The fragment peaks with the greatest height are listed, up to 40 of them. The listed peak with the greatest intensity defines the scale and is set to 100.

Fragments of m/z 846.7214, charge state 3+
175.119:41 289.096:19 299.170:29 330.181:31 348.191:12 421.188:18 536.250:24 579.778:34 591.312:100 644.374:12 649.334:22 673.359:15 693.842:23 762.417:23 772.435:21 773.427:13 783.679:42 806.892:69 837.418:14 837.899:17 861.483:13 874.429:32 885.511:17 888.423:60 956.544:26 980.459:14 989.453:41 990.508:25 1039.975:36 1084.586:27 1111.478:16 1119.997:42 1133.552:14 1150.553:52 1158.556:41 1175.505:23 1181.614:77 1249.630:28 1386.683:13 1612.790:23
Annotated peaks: 175.119 y1, 289.096 int QC[+57.0215], 299.170 b3, 536.250 y4, 649.334 y5, 693.842 y11 2+, 762.417 y6, 806.892 y13 2+, 861.483 y7, 888.423 y14 2+, 989.453 y16 2+, 1039.975 y17 2+, 1111.478 y18-NH3 2+, 1119.997 y18 2+, 1150.553 y9, 1175.505 y19-NH3 2+, 1249.630 y10, 1386.683 y11, 1612.790 y13
Rank 1: AVQC[+57.0215]TSDYPEHVC[+57.0215]EVLLTMER selected as M+1
Match probability: 90%
Chemical formula: C106H169N29O37S3
Calculated mass: 2536.1396 Da
Backbone bonds with an ion: 13 of 20
Source protein: Spliceosome associated factor 3, U4/U6 recycling protein (SART3, Q15020)
Location: 534-554

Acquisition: This sample is of Homo sapiens origin. Sample conditions: material: colon mucosal biopsy (sigmoid colon); clinical group: healthy; treatment: RNAlater; time: 0 min before stabilization; method: label-free nanoLC-MS/MS, Q Exactive Plus, positive HCD. The peptides result from digestion with trypsin. Fragmentation method: HCD.